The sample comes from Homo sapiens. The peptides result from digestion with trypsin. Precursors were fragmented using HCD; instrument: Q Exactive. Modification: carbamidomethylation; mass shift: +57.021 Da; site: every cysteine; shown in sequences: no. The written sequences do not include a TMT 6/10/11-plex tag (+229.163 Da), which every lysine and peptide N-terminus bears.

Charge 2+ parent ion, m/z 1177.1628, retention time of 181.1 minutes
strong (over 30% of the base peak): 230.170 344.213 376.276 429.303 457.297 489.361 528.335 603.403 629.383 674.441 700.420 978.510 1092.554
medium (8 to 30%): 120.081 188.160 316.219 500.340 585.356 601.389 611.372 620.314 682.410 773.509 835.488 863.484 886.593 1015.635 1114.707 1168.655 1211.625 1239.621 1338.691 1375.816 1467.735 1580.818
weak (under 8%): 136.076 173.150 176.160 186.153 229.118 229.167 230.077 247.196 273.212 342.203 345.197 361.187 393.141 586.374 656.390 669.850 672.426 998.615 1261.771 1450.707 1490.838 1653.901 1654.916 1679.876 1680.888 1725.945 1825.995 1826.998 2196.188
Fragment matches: 376.276 [y1 +K], 489.361 [y2 +L], 603.403 [y3 +N], 674.441 [y4 +A], 773.509 [y5 +V], 886.593 [y6 +L], 1015.635 [y7 +E], 1114.707 [y8 +V], 1261.771 [y9 +F], 1375.816 [y10 +N], 1490.838 [y11 +D], 1653.901 [y12 +Y], 1825.995 [y14 +TA], 344.213 [b1 +N], 457.297 [b2 +L], 528.335 [b3 +A], 629.383 [b4 +T], 700.420 [b5 +A], 863.484 [b6 +Y], 978.510 [b7 +D], 1092.554 [b8 +N], 1239.621 [b9 +F], 1338.691 [b10 +V], 1467.735 [b11 +E], 1580.818 [b12 +L], 1679.876 [b13 +V], 586.374 [y3-NH3], 998.615 [y7-NH3], 611.372 [b4-H2O], 682.410 [b5-H2O], 1450.707 [b11-NH3], 316.219 [a1], 429.303 [a2], 500.340 [a3], 601.389 [a4], 672.426 [a5], 835.488 [a6], 1211.625 [a9], 1168.655 [precursor-NH3^2], 229.118 [int VE], 230.077 [int DN], 342.203 [int VEL], 361.187 [int NFV], 393.141 [int YDN], 120.081 [F immonium], 136.076 [Y immonium], 230.170 [tag ion], 1654.916 [y12+i], 1680.888 [b13+i], 1826.998 [y14+i]
Peptide call: NLATAYDNFVELVANLK
Reliability: 0.99
Molecular formula: C102[13C]8H175N23[15N]2O31 | Mass error: +0.7 ppm | Share of listed intensity explained: 93% | Bond coverage: 16 of 16 | Source protein: Programmed cell death 6-interacting protein (PDCD6IP, Q8WUM4) | Measured neutral mass: 2352.311 Da | Residues the ladder does not order: none